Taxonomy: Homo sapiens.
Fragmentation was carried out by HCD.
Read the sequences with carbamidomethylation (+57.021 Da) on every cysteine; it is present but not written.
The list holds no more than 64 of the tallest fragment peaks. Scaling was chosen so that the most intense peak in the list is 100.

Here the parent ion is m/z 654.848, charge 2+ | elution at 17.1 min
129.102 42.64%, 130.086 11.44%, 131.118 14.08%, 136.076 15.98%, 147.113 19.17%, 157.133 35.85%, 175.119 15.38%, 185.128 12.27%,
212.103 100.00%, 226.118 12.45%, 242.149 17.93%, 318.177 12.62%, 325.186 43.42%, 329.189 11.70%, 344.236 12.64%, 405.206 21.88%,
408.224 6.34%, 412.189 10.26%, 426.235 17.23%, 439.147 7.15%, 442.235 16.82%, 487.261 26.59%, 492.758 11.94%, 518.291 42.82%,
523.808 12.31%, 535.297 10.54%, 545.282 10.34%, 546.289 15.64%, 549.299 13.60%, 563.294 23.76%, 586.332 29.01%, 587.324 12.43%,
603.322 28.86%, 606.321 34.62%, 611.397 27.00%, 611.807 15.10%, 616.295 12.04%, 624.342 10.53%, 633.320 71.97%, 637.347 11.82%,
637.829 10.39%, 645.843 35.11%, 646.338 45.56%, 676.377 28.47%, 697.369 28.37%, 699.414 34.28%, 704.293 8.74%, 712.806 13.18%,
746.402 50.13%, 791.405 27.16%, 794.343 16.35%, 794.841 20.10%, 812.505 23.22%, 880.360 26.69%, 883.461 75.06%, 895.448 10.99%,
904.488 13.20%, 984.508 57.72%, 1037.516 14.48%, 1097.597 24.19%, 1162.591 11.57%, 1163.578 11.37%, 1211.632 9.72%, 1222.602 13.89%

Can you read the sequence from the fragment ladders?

Precursor: m/z 654.848; charge: 2+; neutral mass: 1307.681 Da.

y ladder (C-terminus first), start = water + proton (19.018):
y1 147.113: +128.095 = K
y3 318.177: +171.064 = a gap consistent with G + N
y4 405.206: +87.029 = S
y5 518.291: +113.085 = L/I
y6 633.320: +115.029 = perhaps D
y7 746.402: +113.082 = L/I
y8 883.461: +137.059 = H
y9 984.508: +101.047 = T
y10 1097.597: +113.089 = L/I
y11 1211.632: +114.035 = N
From the last y ion up to MH+: 97.06 = P

b-ion ladder, read starting at the N-terminus, from a single proton (1.007):
b2 212.103: +211.096 = a gap consistent with N + P
b3 325.186: +113.083 = L/I
b4 426.235: +101.049 = T
b5 563.294: +137.059 = H
b6 676.377: +113.083 = L/I
b7 791.405: +115.028 = perhaps D
b8 904.488: +113.083 = L/I
b? 1162.591: +258.103 = perhaps E + E
MH+ minus water minus the last b ion: 128.09 = K

That gives PNLTHL{115.028}LS{171.064}K; these steps do not settle the rest. Mass does not tell L from I, so L stands for either.

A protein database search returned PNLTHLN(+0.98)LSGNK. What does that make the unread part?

- N(+0.98): calculated 115.027, observed 115.028
- GN: calculated 171.064, observed 171.064
Calculated mass 1307.683 Da; observed 1307.681 Da.

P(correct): 99%
Peak identities: 147.113 (y_1 +K), 318.177 (y_3 +GN), 405.206 (y_4 +S), 518.291 (y_5 +L), 633.320 (y_6 +N(+0.98)), 746.402 (y_7 +L), 883.461 (y_8 +H), 442.235 (y_8 2+), 984.508 (y_9 +T), 492.758 (y_9 2+), 1097.597 (y_10 +L), 549.299 (y_10 2+), 1211.632 (y_11 +N), 606.321 (y_11 2+), 212.103 (b_2 +PN), 325.186 (b_3 +L), 426.235 (b_4 +T), 563.294 (b_5 +H), 676.377 (b_6 +L), 791.405 (b_7 +N(+0.98)), 904.488 (b_8 +L), 1162.591 (b_11 +SGN), 129.102 (y_1-H2O), 130.086 (y_1-NH3), 616.295 (y_6-NH3), 408.224 (b_4-H2O), 545.282 (b_5-H2O), 487.261 (b_9-H2O 2+), 535.297 (a_5), 645.843 (precursor-H2O 2+), 646.338 (precursor-NH3 2+)